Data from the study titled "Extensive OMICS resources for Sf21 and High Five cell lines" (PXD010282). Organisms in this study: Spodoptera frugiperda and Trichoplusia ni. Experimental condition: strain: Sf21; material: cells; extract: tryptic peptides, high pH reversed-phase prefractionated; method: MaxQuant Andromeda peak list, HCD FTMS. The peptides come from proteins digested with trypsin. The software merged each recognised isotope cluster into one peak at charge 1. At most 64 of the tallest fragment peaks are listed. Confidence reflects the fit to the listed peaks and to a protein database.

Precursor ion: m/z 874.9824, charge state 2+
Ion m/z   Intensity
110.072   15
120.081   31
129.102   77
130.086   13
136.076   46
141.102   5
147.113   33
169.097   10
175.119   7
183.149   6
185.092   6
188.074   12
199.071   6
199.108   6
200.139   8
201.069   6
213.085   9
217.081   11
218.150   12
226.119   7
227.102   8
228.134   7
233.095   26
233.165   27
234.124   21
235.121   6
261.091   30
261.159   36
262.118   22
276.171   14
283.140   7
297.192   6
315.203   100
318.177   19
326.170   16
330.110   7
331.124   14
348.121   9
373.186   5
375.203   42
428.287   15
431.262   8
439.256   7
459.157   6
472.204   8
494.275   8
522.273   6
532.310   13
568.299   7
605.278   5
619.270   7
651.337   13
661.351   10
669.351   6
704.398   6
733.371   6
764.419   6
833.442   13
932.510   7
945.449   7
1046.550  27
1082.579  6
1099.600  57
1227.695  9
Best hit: LFNFKPDLIETIGNK
Estimated confidence: almost certain
Modified residues: none
Calculated mass: 1747.9509 Da
Share of listed intensity explained: 43%
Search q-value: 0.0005
Protein: Ribonuclease H2 subunit B (LOC118262317, A0A9R0DUU5)
Protein positions: 225-239
Precursor neutral mass: 1747.950 Da
Residues whose order the peaks leave open: L1-F2, P6-I9, G13-N14
Labelled peaks:
129.10,y1-H2O
1099.60,y10
375.20,b3
261.16,b2
147.11,y1
120.08,imm(F)
233.17,a2
318.18,y3
326.17,internal PDL
651.34,b11-NH3++
532.31,y5
130.09,y1-NH3
661.35,y6
1227.70,y11
494.28,a4
431.26,y4
439.26,internal PDLI
568.30,internal PDLIE
522.27,b4
1082.58,y10-NH3